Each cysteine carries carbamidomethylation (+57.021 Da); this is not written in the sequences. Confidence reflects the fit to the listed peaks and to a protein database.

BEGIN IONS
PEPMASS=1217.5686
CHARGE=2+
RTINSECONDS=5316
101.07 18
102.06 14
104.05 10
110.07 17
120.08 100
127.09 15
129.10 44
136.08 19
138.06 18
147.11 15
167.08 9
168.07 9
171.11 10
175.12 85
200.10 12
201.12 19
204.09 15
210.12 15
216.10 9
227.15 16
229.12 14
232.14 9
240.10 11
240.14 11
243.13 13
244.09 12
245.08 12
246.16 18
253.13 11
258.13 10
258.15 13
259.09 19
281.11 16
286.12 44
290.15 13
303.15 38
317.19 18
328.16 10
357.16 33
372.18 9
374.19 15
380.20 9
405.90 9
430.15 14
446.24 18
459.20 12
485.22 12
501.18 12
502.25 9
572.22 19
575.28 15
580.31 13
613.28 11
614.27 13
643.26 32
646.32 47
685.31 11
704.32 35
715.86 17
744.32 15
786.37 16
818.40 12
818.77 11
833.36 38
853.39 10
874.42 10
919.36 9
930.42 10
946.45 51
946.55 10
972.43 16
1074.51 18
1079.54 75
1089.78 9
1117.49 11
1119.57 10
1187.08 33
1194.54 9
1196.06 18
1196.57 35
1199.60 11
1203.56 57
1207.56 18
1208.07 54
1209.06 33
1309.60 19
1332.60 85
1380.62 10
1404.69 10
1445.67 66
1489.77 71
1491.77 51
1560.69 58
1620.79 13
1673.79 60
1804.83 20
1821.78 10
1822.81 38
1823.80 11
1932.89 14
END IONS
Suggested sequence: (carb)-KMAQQMLDLEEQLEEEEAAR
Est. probability: 99%
Close rivals: none
Calculated monoisotopic mass: 2433.1152 Da
Precursor mass error: +3.1 ppm
Bond coverage: 18 of 19
Measured neutral mass: 2433.123 Da
Residues whose order the peaks leave open: K1-M2
Ions assigned: immonium Q = 101.07 | immonium E = 102.06 | immonium M = 104.05 | y1+ = 175.12 | AQ internal = 200.10 | LD-CO internal = 201.12 | LD internal = 229.12 | LE internal = 243.13 | y2+ = 246.16 | EE internal = 259.09 | b2-NH3+ = 286.12 | b2+ = 303.15 | y3+ = 317.19 | AQQ internal = 328.16 | b3-NH3+ = 357.16 | LEE internal = 372.18 | b3+ = 374.19 | y4+ = 446.24 | MAQQ internal = 459.20 | b4-NH3+ = 485.22 | b4+ = 502.25 | y5+ = 575.28 | b5-NH3+ = 613.28 | y6+ = 704.32 | b6-NH3+ = 744.32 | y7+ = 833.36 | b7+ = 874.42 | b15++ = 930.42 | y8+ = 946.45 | b8-NH3+ = 972.43 | y9+ = 1074.51 | y10+ = 1203.56 | p-NH3++ = 1209.06 | y11+ = 1332.60 | y12+ = 1445.67 | y13+ = 1560.69 | y14+ = 1673.79 | y15+ = 1804.83 | y16+ = 1932.89

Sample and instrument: Derived from Homo sapiens. Recorded for this sample: material: kidney tissue; method: LC-MS/MS, Q Exactive HF. The sample was digested using trypsin. The technique used to fragment the peptides was HCD.